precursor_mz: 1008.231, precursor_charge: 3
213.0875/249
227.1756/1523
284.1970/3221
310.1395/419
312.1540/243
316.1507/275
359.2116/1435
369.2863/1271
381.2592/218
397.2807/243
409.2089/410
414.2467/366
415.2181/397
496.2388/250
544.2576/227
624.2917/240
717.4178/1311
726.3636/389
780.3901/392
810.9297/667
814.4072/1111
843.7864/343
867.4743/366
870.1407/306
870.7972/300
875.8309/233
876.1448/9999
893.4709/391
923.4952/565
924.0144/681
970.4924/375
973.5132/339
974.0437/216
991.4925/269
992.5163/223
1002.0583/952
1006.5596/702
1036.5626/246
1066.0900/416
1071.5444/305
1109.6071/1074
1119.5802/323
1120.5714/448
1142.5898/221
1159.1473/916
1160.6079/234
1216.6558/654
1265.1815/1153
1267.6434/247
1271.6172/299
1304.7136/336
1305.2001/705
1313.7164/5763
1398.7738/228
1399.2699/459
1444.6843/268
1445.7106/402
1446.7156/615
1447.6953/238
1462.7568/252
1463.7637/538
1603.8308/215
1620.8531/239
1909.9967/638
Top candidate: LLGIPPDVSQGVLLPVAYTVGTDFRPAAR, probability 99%
Modified residues: none
Molecular formula: C139H224N36O39
Share of listed intensity explained: 52%
Cleavages seen: 14 of 28
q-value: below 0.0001
Protein: Oxidoreductase (FRAAL6601, Q0RBG2)
Location: 175-203
Neutral mass: 3021.671 Da
Order not shown by the fragments: G11-V12, P15-D23, F24-R25, P26-R29
Peak assignments: 414.2467 is y4+, 717.4178 is y6+, 359.2116 is y6++, 1620.8531 is y15+, 810.9297 is y15++, 867.4743 is y16++, 924.0144 is y17++, 1002.0583 is y19++, 1066.0900 is y20++, 1109.6071 is y21++, 1159.1473 is y22++, 1216.6558 is y23++, 1265.1815 is y24++, 1313.7164 is y25++, 1398.7738 is y27++, 227.1756 is b2+, 284.1970 is b3+, 397.2807 is b4+, 1603.8308 is y15-NH3+, 1304.7136 is y25-H2O++, 369.2863 is a4+, 213.0875 is int(PD), 310.1395 is int(PPD), 312.1540 is int(PDV), 409.2089 is int(PPDV), 496.2388 is int(PPDVS), 1399.2699 is y27++ M+1

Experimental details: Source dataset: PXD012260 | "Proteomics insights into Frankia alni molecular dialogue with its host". The sample originates from Frankia alni ACN14a. Sample details: strain: ACN14a. Proteins were subjected to digestion with trypsin. Instrument: Q Exactive.